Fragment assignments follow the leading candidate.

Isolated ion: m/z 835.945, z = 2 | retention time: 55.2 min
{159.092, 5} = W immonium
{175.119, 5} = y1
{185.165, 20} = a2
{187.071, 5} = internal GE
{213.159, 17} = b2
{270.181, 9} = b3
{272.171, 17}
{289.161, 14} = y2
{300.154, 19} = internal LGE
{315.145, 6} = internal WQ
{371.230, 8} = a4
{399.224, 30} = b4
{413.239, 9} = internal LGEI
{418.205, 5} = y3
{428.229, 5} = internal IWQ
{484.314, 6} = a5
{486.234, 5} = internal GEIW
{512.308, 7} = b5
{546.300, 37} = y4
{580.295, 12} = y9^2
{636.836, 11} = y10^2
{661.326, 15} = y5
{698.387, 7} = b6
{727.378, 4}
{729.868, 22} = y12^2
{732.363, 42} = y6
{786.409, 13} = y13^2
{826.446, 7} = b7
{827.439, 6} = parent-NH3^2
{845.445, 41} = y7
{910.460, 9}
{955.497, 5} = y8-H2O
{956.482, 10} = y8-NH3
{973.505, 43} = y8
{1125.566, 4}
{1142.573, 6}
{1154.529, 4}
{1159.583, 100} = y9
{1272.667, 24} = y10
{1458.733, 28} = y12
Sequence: VLGEIWQIADKENR (very strong)
Elemental formula: C74H119N21O23
Calculated monoisotopic mass: 1669.8788 Da
Share of listed intensity explained: 93%
Bond coverage: 13 of 13
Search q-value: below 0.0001
Taxon: Sordaria macrospora
Measured neutral mass: 1669.875 Da
Residues whose order the peaks leave open: none

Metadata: Species of origin: Sordaria macrospora. The digest was prepared with trypsin.